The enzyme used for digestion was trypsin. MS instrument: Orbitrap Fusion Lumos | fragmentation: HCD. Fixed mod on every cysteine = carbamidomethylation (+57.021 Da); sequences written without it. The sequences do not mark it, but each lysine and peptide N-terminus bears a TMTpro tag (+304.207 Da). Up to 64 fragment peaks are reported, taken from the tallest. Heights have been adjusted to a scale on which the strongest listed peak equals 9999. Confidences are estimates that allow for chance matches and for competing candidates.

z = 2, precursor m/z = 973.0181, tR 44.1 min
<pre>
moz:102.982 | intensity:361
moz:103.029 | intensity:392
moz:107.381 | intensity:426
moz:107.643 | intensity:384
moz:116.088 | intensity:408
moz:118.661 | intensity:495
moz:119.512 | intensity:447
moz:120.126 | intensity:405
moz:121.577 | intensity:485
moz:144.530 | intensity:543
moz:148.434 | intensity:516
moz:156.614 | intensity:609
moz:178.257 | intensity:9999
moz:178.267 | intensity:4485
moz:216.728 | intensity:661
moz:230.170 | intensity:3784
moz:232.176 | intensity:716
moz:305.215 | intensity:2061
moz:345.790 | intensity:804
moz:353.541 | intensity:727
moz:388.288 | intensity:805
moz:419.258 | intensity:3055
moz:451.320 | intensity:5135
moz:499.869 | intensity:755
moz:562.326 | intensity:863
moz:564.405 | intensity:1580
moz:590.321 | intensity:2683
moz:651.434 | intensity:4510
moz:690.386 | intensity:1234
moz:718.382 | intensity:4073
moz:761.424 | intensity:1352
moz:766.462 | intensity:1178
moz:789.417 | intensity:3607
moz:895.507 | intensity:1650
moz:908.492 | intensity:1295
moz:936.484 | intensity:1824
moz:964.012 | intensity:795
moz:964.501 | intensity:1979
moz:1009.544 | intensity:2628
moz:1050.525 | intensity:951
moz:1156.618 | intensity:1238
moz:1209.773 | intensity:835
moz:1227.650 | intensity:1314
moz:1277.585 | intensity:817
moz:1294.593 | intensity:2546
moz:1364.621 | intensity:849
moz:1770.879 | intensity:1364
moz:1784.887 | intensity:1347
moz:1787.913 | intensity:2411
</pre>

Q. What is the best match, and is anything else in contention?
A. NGNQAFNEDSLK
Estimated probability: 0.99

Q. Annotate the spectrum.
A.
mz,ion
305.215,cleaved tag
419.258,b1
451.320,y1
562.326,a3
564.405,y2
590.321,b3
651.434,y3
690.386,a4
718.382,b4
761.424,a5
766.462,y4
789.417,b5
895.507,y5
908.492,a6
936.484,b6
964.012,parent-H2O 2+
964.501,parent-NH3 2+
1009.544,y6
1050.525,b7
1156.618,y7
1227.650,y8
1277.585,b9-NH3
1294.593,b9
1364.621,b10-NH3